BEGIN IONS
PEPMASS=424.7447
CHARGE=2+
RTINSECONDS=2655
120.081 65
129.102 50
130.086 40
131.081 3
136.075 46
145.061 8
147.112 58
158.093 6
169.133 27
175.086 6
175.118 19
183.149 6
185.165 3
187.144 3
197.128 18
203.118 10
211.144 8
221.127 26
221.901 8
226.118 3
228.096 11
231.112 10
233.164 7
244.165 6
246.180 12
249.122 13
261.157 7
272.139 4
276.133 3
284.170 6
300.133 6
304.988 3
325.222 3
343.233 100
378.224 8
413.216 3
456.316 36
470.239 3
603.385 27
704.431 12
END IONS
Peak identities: y1 +K (147.112), y2 +V (246.180), y3 +P (343.233), y4 +L (456.316), y5 +F (603.385), y6 +T (704.431), b2 +GS (145.061), y1-18 (129.102), y1-17 (130.086), y3-18 (325.222), b3-18 (228.096), internal-PV-28 (169.133), internal-LP-28 (183.149), internal-PV (197.128), internal-LP (211.144), internal-TF-28 (221.127), internal-TF-18 (231.112), internal-FL-28 (233.164), internal-TF (249.122), internal-FL (261.157), imm F (120.081)
Interpretation: GSTFLPVK (confident)
Mods: none
Chemical formula: C40H65N9O11
Theoretical neutral mass: 847.4804 Da
Precursor mass error: -6.5 ppm
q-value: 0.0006
From protein: Platelet-derived growth factor receptor alpha (Pdgfra, P26618)
Precursor neutral mass: 847.475 Da

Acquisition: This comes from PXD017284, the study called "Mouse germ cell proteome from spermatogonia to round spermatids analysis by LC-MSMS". Biological source: Mus musculus. Sample conditions: material: male germ cells; fraction: fraction 4. Protease for the digest: trypsin. Instrument: Q Exactive HF (fragmentation by HCD).